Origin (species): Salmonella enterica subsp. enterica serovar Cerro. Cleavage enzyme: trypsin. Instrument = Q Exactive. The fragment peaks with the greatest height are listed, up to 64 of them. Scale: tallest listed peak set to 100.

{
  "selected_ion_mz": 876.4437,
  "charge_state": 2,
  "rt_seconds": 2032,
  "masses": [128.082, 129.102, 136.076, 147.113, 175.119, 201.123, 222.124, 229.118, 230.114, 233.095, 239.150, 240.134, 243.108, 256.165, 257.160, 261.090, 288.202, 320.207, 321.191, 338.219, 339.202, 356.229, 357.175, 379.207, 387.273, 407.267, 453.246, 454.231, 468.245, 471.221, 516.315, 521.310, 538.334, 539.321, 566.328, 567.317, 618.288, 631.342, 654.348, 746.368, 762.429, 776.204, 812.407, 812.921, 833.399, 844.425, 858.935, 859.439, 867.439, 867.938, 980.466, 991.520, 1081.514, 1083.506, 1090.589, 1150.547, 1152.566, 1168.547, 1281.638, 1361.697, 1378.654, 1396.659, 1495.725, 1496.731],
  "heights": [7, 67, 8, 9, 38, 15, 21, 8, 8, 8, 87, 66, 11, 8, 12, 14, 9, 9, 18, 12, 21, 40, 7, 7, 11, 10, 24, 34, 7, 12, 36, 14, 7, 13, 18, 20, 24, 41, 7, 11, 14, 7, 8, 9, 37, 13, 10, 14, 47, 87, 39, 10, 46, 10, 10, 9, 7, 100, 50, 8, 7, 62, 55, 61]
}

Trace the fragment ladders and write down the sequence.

Since the precursor at m/z 876.4437 has charge 2+, its neutral mass is 1750.873 Da.

Start at 19.018 (water plus a proton) and follow the y series from the C-terminus:
y1 175.119: +156.101 = R
y2 288.202: +113.083 = L/I
y3 387.273: +99.071 = V
y4 516.315: +129.042 = E
y5 631.342: +115.027 = D
y6 746.368: +115.026 = D
y7 833.399: +87.031 = S
y8 980.466: +147.067 = F
y9 1081.514: +101.048 = T
y10 1168.547: +87.033 = S
y11 1281.638: +113.091 = L/I
y12 1396.659: +115.021 = D
y13 1495.725: +99.066 = V
From the last y ion to the whole peptide (MH+): 256.16 = a gap (could be K + Q, in either order)

The b ladder begins at 1.007 (a proton) and is read from the N-terminus:
b2 257.160: +256.153 = a gap (could be K + Q, in either order)
b3 356.229: +99.069 = V

What the steps support is <gap 256.153>VDLSTFSDDEVLR; they leave the rest open. I and L are not distinguished.

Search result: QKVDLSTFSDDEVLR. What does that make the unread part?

Gap 256.153 -> QK (256.154)
Whole peptide: calculated 1750.874 Da, measured 1750.873.

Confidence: 99%
Assignments:
1168.547  y10+
239.150  b2-H2O+
867.938  p-NH3++
240.134  b2-NH3+
1396.659  y12+
1496.731  y13+ 13C
1495.725  y13+
1281.638  y11+
867.439  p-H2O++
1081.514  y9+
631.342  y5+
356.229  b3+
980.466  y8+
175.119  y1+
833.399  y7+
516.315  y4+
454.231  b4-NH3+
453.246  b4-H2O+
339.202  b3-NH3+
567.317  b5-NH3+
566.328  b5-H2O+
201.123  int(LS)
257.160  b2+
338.219  b3-H2O+
387.273  y3+
746.368  y6+
288.202  y2+
229.118  int(DL)
812.407  y14++
654.348  b6-NH3+
1378.654  y12-H2O+